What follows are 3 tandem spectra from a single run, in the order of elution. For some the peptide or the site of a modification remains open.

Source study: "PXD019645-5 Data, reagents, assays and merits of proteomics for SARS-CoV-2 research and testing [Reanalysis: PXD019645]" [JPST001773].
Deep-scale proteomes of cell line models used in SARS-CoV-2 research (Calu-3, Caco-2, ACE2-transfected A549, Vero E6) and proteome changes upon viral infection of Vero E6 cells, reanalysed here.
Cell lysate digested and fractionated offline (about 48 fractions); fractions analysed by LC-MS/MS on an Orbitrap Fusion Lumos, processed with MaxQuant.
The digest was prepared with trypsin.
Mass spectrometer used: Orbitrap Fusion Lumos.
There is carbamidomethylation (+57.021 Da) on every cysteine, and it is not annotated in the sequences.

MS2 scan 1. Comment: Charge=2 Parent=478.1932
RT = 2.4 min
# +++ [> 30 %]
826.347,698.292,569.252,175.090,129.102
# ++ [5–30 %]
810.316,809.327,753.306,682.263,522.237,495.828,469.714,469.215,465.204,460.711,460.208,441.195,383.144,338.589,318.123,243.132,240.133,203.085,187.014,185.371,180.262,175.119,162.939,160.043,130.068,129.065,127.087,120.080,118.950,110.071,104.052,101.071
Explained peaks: 465.204 (y4) | 522.237 (y5) | 682.263 (y6) | 753.306 (y7) | 203.085 (b2) | 129.102 (y1-H2O) | 175.090 (a2) | 104.052 (imm(M))
Matches:
1. MAACGGTCK [probable, 90%]
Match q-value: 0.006 | Measured neutral mass: 954.372 Da | Order not fixed by the main ion series: M1-A2, G6-K9

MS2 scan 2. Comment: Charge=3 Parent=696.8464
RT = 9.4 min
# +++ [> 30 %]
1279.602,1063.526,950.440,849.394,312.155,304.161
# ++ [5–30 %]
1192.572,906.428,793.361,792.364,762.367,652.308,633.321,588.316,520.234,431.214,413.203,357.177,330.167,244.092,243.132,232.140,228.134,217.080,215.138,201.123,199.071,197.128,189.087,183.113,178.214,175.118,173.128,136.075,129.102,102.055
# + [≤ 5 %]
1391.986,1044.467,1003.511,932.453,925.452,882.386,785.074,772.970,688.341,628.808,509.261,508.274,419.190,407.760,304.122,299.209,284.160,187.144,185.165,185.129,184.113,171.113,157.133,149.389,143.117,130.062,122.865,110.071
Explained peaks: nothing assigned
Matches: no peptide assigned
Measured neutral mass: 2087.517 Da

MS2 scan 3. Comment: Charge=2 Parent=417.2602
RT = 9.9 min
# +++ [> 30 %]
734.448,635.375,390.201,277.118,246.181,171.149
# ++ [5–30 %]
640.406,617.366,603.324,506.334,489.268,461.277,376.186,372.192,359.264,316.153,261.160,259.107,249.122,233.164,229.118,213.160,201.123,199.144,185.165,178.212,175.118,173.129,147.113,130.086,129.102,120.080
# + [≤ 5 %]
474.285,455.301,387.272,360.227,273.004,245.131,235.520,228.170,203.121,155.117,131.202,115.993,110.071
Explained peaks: 147.113 (y1) | 246.181 (y2) | 359.264 (y3) | 506.334 (y4) | 635.375 (y5) | 734.448 (y6) | 199.144 (b2) | 129.102 (y1-H2O) | 130.086 (y1-NH3) | 228.170 (y2-H2O) | 617.366 (y5-H2O) | 171.149 (a2) | 185.165 (int. LV-CO) | 201.123 (int. VE-CO) | 213.160 (int. LV) | 229.118 (int. VE) | 233.164 (int. FL-CO) | 249.122 (int. EF-CO) | 259.107 (int. EF-H2O) | 261.160 (int. FL) | 277.118 (int. EF) | 360.227 (int. FLV) | 372.192 (int. EFL-H2O) | 376.186 (int. VEF) | 390.201 (int. EFL) | 489.268 (int. VEFL) | 120.080 (imm(F))
Matches:
1. VVEFLVK [probable, 95%]
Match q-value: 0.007 | Measured neutral mass: 832.506 Da | Order not fixed by the main ion series: none